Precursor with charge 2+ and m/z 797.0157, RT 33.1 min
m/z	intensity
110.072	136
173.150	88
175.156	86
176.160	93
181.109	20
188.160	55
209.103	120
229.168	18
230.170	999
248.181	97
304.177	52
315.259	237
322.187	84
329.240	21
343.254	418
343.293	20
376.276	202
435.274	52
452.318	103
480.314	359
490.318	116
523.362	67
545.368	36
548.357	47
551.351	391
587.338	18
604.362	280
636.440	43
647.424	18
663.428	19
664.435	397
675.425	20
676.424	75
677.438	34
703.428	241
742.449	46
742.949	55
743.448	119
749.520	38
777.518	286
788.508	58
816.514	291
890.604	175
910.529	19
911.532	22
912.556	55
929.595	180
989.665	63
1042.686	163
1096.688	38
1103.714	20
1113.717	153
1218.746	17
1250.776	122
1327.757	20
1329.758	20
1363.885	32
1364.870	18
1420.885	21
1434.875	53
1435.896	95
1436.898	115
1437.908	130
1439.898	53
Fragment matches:
376.276,y1
490.318,y2
604.362,y3
703.428,y4
816.514,y5
929.595,y6
1042.686,y7
1113.717,y8
1250.776,y9
343.254,b1
480.314,b2
551.351,b3
664.435,b4
777.518,b5
890.604,b6
989.665,b7
1103.714,b8
587.338,y3-NH3
1096.688,y8-NH3
315.259,a1
452.318,a2
636.440,a4
749.520,a5
788.508,precursor-NH3++
181.109,internal HA-CO
209.103,internal HA
322.187,internal HAL
435.274,internal HALI
110.072,imm H
230.170,tag ion
Best candidate: [TMT6plex]-LHALILVNNK[TMT6plex] (confidence 99%)
PTMs: a TMT 6/10/11-plex tag on the N-terminus and a TMT 6/10/11-plex tag on K10
Elemental formula: C68[13C]8H131N17[15N]2O17
Monoisotopic mass: 1592.0179 Da
Mass error: -0.7 ppm
Matched intensity: 77%
Cleavages seen: 9 of 9
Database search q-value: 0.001
Protein's organism: Homo sapiens
Measured neutral mass: 1592.017 Da

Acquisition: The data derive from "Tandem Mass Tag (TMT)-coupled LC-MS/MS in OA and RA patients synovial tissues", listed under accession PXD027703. Source organism: Homo sapiens. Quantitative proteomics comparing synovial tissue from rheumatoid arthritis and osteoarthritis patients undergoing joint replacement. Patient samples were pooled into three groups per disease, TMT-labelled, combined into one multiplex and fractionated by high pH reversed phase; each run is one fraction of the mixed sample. Experimental condition: run type: fraction series; material: synovial tissue; mixed groups: rheumatoid arthritis pools and osteoarthritis pools; extract: high pH reversed-phase peptide fraction. Digestion of the proteins employed trypsin. Fragmentation: HCD; instrument: Q Exactive.